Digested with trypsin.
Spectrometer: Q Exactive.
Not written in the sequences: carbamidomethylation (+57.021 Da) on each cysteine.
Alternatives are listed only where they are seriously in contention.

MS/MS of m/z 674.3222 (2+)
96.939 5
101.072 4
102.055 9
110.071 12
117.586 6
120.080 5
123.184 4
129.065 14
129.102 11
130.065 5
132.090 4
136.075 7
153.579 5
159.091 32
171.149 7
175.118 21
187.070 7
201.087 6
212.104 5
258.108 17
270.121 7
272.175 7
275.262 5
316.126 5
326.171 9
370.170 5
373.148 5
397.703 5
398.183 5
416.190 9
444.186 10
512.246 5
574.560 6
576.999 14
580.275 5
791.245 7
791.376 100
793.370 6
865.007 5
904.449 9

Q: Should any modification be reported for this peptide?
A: Modifications to report: none.

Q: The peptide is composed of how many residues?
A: The peptide is 12 residues long.

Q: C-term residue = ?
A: Arginine, written R.

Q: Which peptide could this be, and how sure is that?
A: AGEWIPNQYGGR
P(correct): 99%
Not ruled out: none

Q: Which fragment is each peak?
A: y1+ (175.118) | y7+ (791.376) | b2+ (129.065) | b3+ (258.108) | b4+ (444.186) | a2+ (101.072) | a4+ (416.190) | int(GE) (187.070) | int(PN) (212.104) | int(EW) (316.126) | int(GEW) (373.148) | imm E (102.055) | imm Y (136.075) | imm W (159.091)

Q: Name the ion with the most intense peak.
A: m/z 791.376 is assigned as y7+, that is, the last 7 residues (PNQYGGR), charge 1+.

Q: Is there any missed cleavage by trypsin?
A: Zero missed sites.